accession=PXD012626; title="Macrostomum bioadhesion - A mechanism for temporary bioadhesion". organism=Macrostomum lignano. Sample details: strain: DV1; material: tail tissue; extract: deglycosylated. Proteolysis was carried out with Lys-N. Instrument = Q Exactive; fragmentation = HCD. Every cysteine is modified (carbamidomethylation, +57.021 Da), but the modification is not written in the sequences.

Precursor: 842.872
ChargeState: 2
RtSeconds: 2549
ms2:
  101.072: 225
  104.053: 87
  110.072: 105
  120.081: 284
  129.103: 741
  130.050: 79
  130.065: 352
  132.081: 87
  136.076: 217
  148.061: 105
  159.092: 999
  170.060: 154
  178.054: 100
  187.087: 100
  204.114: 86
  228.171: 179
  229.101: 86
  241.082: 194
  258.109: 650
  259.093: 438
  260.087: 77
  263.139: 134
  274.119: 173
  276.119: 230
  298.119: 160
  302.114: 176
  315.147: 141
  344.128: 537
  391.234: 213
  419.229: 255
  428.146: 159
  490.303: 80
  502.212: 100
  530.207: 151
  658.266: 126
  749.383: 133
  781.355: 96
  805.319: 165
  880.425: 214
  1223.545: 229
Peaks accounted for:
148.061	y1 +E
276.119	y2 +Q
805.319	y6
228.171	b2 +VK
391.234	b3 +Y
490.303	b4 +V
749.383	b7 +SGD
880.425	b8 +M
1223.545	b11 +PMD
130.050	y1-18
258.109	y2-18
259.093	y2-17
229.101	int. MP
260.087	int. SGD
263.139	int. YV
274.119	int. DW-28
302.114	int. DW
315.147	int. WQ
344.128	int. DMP
530.207	int. PMDW
658.266	int. PMDWQ
101.072	immonium Q
104.053	immonium M
136.076	immonium Y
159.092	immonium W
Peptide matches:
#1 VKYVSGDMPMDWQE - 0.99
Chemical formula: C74H109N17O24S2; Intensity explained: 66%; Bonds covered: 8 of 13; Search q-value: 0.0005; Measured neutral mass: 1683.729 Da